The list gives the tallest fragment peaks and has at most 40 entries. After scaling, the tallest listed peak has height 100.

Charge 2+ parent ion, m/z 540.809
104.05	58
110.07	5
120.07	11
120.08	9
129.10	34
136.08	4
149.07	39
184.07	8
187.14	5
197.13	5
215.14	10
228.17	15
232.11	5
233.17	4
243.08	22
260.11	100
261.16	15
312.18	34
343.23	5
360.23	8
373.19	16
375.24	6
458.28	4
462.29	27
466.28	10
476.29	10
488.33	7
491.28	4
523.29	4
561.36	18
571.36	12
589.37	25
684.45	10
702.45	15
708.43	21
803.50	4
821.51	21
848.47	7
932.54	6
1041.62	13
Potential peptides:
- MQIFVKTLT (99%)
Theoretical neutral mass: 1079.6049 Da
Intensity explained: 65%
Precursor neutral mass: 1079.603 Da
Residues whose order the peaks leave open: M1-Q2, K6-T7
Fragment annotation:
104.05	58 immonium M
110.07	5 ?
120.07	11 y1
120.08	9 immonium F
129.10	34 ?
136.08	4 ?
149.07	39 ?
184.07	8 ?
187.14	5 ?
197.13	5 ?
215.14	10 y2-H2O
228.17	15 internal VK
232.11	5 a2
233.17	4 ?
243.08	22 b2-NH3
260.11	100 b2
261.16	15 internal IF
312.18	34 ?
343.23	5 internal KTL
360.23	8 internal IFV
373.19	16 b3
375.24	6 internal FVK
458.28	4 ?
462.29	27 y4
466.28	10 y8-H2O++
476.29	10 internal FVKT
488.33	7 internal IFVK
491.28	4 ?
523.29	4 ?
561.36	18 y5
571.36	12 ?
589.37	25 ?
684.45	10 ?
702.45	15 ?
708.43	21 y6
803.50	4 y7-H2O
821.51	21 y7
848.47	7 b7
932.54	6 y8-NH3
1041.62	13 ?

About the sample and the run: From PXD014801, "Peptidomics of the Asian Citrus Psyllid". The sample derives from Diaphorina citri. Digestion enzyme: none used. Analysis was carried out on Orbitrap Fusion Lumos.